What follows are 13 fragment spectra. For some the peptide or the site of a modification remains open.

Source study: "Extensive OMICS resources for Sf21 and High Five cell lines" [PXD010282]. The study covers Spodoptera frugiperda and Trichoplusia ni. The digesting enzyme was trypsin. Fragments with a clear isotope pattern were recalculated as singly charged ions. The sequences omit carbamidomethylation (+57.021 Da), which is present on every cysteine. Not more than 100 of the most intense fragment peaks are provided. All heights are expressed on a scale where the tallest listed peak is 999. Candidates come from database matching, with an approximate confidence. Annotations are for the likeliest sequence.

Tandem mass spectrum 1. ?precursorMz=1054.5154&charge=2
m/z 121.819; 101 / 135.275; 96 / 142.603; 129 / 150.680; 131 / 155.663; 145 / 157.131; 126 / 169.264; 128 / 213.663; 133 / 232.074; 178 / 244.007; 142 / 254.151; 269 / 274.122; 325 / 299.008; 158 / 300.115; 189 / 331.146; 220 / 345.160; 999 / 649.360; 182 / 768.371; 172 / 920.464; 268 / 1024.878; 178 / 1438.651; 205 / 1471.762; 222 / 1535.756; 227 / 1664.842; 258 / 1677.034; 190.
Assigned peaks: int CA at 232.074; b2 at 274.122; b3 at 345.160; y5 at 649.360; y14(2+) at 768.371; y8 at 920.464; y14-CH4SO at 1471.762; y14 at 1535.756
Peptide call: ICAVEGTQSEIEAALEM[Oxidation]IK (good)
Modifications: oxidation on M17
Molecular formula: C88H150N22O33S2
Error: -0.7 ppm
Measured neutral mass: 2107.016 Da

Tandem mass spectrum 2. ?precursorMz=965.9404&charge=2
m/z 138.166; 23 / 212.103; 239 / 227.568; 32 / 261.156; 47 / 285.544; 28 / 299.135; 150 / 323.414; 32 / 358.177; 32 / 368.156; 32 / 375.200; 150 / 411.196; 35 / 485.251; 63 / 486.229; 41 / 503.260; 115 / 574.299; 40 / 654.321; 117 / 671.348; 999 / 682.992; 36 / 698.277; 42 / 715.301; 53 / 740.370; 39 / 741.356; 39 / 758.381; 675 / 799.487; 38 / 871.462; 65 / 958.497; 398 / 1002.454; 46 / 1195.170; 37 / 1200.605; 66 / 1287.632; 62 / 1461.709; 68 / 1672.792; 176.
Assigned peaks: int PN at 212.103; y2 at 261.156; int PNS at 299.135; y3-NH3 at 358.177; y3 at 375.200; y4-H2O at 485.251; y4-NH3 at 486.229; y4 at 503.260; y5 at 574.299; y6-NH3 at 654.321; y6 at 671.348; y7-H2O at 740.370; y7-NH3 at 741.356; y7 at 758.381; y8 at 871.462; y9 at 958.497; y11 at 1200.605; y12 at 1287.632; y14 at 1461.709; y16 at 1672.792
Peptide call: [Acetyl]-SEPNSSSNQSLSPAQNNK (firm)
Modifications: acetylation on the N-terminus
Molecular formula: C76H123N25O34
Error: -0.1 ppm
Measured neutral mass: 1929.866 Da

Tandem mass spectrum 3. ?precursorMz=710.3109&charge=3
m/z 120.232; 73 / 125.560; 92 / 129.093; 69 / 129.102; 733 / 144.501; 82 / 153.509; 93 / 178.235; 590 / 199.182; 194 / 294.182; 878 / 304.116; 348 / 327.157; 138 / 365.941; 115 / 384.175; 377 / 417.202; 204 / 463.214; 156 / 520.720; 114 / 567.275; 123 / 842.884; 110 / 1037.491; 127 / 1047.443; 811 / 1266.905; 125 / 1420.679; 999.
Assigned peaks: y1-H2O at 129.102; y2 at 294.182; b5(2+) at 327.157; b6(2+) at 384.175; b8(2+) at 463.214; b9(2+) at 520.720
Peptide call: REETHNASDSSGQSSDFFK (good)
Modifications: none
Molecular formula: C87H129N27O36
Error: +0.7 ppm
Measured neutral mass: 2127.911 Da

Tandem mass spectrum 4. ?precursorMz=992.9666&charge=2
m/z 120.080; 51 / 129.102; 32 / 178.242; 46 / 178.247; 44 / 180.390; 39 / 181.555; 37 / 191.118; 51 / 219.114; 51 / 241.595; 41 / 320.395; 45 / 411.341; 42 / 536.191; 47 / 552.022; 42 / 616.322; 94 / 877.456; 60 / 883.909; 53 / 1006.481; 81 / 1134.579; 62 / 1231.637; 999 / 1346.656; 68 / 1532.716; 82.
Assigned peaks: immonium F at 120.080; a2 at 191.118; b2 at 219.114; y10(2+) at 616.322; y7 at 877.456; y15(2+) at 883.909; y8 at 1006.481; y9 at 1134.579; y10 at 1231.637; y11 at 1346.656; y13 at 1532.716
Peptide call: FASFGEDPKEEVMTLER (good)
Modifications: none
Molecular formula: C87H133N21O30S
Error: -3.1 ppm
Measured neutral mass: 1983.919 Da

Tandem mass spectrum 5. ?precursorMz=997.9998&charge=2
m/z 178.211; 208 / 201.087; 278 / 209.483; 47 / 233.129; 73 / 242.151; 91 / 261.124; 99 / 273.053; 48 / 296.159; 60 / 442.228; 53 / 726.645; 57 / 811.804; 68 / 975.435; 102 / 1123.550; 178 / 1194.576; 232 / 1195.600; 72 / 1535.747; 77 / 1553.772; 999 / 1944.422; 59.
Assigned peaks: b2 at 201.087; int PY-CO at 233.129; int LQ at 242.151; int PY at 261.124; b3-H2O at 296.159; b4 at 442.228; y11 at 1123.550; y12 at 1194.576; y15-H2O at 1535.747; y15 at 1553.772
Peptide call: EALQPYVASTSETSSVTPK (tentative)
Measured neutral mass: 1993.985 Da

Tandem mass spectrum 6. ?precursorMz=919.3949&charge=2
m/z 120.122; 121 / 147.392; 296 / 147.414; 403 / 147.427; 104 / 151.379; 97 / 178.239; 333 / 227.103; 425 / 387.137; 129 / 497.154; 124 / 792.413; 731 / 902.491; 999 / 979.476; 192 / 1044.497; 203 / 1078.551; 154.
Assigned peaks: y9 at 979.476; y10 at 1078.551
Peptide call: EEDPECVEIDM[Oxidation]AGVTK (tentative)
Measured neutral mass: 1836.775 Da

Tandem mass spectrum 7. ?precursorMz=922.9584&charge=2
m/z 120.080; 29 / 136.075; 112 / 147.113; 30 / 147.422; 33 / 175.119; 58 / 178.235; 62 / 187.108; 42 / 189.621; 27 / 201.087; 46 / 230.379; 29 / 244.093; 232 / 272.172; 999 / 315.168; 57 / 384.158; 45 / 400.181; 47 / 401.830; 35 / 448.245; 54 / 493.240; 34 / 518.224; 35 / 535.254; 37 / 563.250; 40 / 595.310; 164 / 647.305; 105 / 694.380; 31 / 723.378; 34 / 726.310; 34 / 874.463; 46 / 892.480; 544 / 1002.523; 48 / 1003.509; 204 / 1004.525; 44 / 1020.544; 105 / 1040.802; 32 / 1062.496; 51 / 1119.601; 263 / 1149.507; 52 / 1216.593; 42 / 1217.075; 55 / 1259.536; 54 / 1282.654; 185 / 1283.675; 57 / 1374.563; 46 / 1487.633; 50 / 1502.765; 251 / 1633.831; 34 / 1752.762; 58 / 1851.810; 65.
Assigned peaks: immonium F at 120.080; immonium Y at 136.075; y1 at 147.113; b3 at 244.093; int GYY at 384.158; b5 at 400.181; y4 at 448.245; a6 at 535.254; b6 at 563.250; y5 at 595.310; int PTVFSD at 647.305; y6 at 694.380; y12(2+) at 723.378; b7 at 726.310; y8-H2O at 874.463; y8 at 892.480; y9-H2O at 1002.523; y9-NH3 at 1003.509; y9 at 1020.544; y10 at 1119.601; y11 at 1282.654; y13 at 1502.765
Peptide call: AGDVGYYVQPTVFSDVK (firm)
Modifications: none
Molecular formula: C85H125N19O27
Error: +1.6 ppm
Measured neutral mass: 1843.902 Da

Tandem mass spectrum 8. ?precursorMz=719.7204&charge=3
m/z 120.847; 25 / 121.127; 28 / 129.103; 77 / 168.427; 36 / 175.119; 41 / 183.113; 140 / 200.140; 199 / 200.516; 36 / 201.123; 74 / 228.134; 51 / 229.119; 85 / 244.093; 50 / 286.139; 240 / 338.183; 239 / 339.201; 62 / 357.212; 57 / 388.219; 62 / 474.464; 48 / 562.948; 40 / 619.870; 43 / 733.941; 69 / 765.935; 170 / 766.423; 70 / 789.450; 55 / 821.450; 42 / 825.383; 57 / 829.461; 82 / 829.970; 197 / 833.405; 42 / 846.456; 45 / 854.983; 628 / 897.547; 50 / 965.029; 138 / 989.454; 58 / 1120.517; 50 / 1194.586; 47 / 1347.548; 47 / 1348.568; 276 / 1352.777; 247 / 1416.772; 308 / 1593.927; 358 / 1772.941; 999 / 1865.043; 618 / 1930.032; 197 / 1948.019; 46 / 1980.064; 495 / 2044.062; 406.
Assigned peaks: y1 at 175.119; a2 at 201.123; b2 at 229.119; b3 at 286.139; y14(2+) at 829.461; y12-CH4SO at 1352.777; y12 at 1416.772; y15 at 1772.941; y17-CH4SO at 1865.043; y18-CH4SO at 1980.064; y18 at 2044.062
Peptide call: IDGVDQLNNILVIGM[Oxidation]TNRR (good)
Modifications: oxidation on M15
Molecular formula: C90H157N29O30S
Error: +1.0 ppm
Measured neutral mass: 2156.139 Da

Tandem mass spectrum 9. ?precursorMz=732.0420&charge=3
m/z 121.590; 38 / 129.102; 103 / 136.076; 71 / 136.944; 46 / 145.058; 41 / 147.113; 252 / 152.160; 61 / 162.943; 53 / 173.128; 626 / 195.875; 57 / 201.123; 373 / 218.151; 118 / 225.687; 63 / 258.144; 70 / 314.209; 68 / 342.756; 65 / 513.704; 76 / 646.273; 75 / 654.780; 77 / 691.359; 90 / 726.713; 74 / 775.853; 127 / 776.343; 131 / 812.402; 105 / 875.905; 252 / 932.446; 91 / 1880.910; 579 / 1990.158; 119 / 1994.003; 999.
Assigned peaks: y1-H2O at 129.102; y1 at 147.113; a2 at 173.128; b2 at 201.123; y2 at 218.151; b3 at 314.209; y14(2+) at 812.402; b15(2+) at 875.905; b16(2+) at 932.446; y16 at 1880.910; y17 at 1994.003
Peptide call: SLLEQGHDRQDELNDLLAK (good)
Modifications: none
Molecular formula: C92H152N28O34
Error: +0.7 ppm
Measured neutral mass: 2193.104 Da

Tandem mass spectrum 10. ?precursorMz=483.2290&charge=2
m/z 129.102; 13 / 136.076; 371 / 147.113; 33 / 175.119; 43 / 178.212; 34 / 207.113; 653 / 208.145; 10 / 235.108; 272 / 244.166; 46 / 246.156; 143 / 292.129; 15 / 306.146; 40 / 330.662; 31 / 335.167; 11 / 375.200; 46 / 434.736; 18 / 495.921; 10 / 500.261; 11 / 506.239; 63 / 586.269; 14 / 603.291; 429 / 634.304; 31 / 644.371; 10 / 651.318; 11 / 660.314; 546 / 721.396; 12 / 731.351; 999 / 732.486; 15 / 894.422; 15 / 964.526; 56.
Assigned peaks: immonium Y at 136.076; y1 at 175.119; a2 at 207.113; b2 at 235.108; y2 at 246.156; int YAG at 292.129; b3 at 306.146; y6(2+) at 330.662; y3 at 375.200; y4 at 506.239; y5-NH3 at 586.269; y5 at 603.291; y6 at 660.314; y7 at 731.351; y8 at 894.422
Peptide call: AYAGPMEAR (firm)
Modifications: none
Molecular formula: C41H64N12O13S
Error: -0.2 ppm
Measured neutral mass: 964.443 Da

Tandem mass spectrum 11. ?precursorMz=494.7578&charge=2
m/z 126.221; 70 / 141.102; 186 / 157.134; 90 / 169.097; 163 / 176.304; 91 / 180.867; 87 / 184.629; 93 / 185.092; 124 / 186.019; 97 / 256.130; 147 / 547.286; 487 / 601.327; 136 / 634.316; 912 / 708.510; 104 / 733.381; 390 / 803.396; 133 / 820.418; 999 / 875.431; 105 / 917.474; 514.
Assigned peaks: a2 at 141.102; b2 at 169.097; int PS at 185.092; b3 at 256.130; y5 at 547.286; y6 at 634.316; y7 at 733.381; y8-NH3 at 803.396; y8 at 820.418; y9 at 917.474
Peptide call: APSVSPSTSR (firm)
Modifications: none
Molecular formula: C40H69N13O16
Error: +2.6 ppm
Measured neutral mass: 987.501 Da

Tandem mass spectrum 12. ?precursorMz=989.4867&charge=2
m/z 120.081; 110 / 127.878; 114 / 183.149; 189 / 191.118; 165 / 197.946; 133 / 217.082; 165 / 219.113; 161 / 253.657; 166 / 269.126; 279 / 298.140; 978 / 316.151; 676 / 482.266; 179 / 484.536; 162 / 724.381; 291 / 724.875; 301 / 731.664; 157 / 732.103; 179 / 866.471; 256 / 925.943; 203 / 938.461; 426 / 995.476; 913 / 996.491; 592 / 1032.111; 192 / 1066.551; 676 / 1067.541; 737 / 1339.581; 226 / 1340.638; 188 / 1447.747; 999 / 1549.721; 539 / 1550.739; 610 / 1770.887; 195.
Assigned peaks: immonium F at 120.081; b2 at 217.082; b3-H2O at 298.140; b3 at 316.151; y8 at 938.461; y9 at 995.476; y13 at 1339.581; y15 at 1549.721
Peptide call: DTVLPLGATDGPPTMMSFK (good)
Modifications: none
Molecular formula: C87H140N20O28S2
Error: +0.1 ppm
Measured neutral mass: 1976.959 Da

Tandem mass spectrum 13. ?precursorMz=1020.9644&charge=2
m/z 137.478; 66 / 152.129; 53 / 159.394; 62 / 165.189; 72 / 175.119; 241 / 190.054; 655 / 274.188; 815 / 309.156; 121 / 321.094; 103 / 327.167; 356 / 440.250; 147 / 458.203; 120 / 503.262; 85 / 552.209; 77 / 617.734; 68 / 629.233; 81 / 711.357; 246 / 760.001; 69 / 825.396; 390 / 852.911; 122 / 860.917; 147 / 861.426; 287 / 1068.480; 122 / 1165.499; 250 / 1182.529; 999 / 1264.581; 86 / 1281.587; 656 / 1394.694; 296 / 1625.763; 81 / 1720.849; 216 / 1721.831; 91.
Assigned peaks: y1 at 175.119; b1 at 190.054; y2 at 274.188; int PTQ-H2O at 309.156; b2 at 321.094; int PTQ at 327.167; int PTQL at 440.250; y4 at 503.262; b5-H2O at 629.233; y6 at 711.357; y7 at 825.396; y15(2+) at 860.917; y15(2+) M+1 at 861.426; y9 at 1068.480; y10-NH3 at 1165.499; y10 at 1182.529; y11-NH3 at 1264.581; y11 at 1281.587; y12 at 1394.694; y15 at 1720.849
Peptide call: [Acetyl]-M[Oxidation]MPTQLVNQDNHANDVR (good) or [Acetyl]-MM[Oxidation]PTQLVNQDNHANDVR (speculative)
Localization is not certain.
Modifications: acetylation on the N-terminus and oxidation on M1
Molecular formula: C82H133N27O30S2
Error: -0.5 ppm
Measured neutral mass: 2039.914 Da